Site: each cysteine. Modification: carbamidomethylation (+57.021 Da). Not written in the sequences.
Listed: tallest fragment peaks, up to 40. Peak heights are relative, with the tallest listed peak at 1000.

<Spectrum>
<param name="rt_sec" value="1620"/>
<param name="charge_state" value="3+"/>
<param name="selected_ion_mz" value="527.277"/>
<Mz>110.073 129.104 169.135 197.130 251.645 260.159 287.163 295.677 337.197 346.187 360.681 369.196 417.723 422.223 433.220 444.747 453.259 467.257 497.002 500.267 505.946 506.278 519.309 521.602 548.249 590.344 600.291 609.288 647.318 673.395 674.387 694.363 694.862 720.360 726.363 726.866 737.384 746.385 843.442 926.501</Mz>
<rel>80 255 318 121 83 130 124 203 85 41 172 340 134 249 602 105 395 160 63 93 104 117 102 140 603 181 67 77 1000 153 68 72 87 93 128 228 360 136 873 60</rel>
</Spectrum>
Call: KGPVHAM[Oxidation]PVVDSGNR
Confidence: 0.99
Theoretical neutral mass: 1578.7937 Da; Share of listed intensity explained: 80%; Measured neutral mass: 1578.809 Da; Order taken from the database: G2-H5, G13-R15
Ions assigned:
110.073	Imm-H
169.135	internal PV-CO
197.130	internal PV
251.645	b5-NH3^2+
260.159	b5^2+
287.163	b6-NH3^2+
295.677	b6^2+
346.187	y3
360.681	b7-NH3^2+
369.196	b7^2+
417.723	b8^2+
422.223	y8^2+
433.220	y4
467.257	b9^2+
505.946	parent-CH4SO^3+
506.278	parent-CH4SO^3+ isotope
519.309	b5
521.602	parent-NH3^3+
548.249	y5
590.344	b6
647.318	y6
694.363	y14-CH4SO^2+
694.862	y14-CH4SO^2+ isotope
720.360	b7-NH3
726.363	y14^2+
737.384	b7
746.385	y7
843.442	y8

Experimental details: Organism of origin: Homo sapiens. Fragmentation | HCD.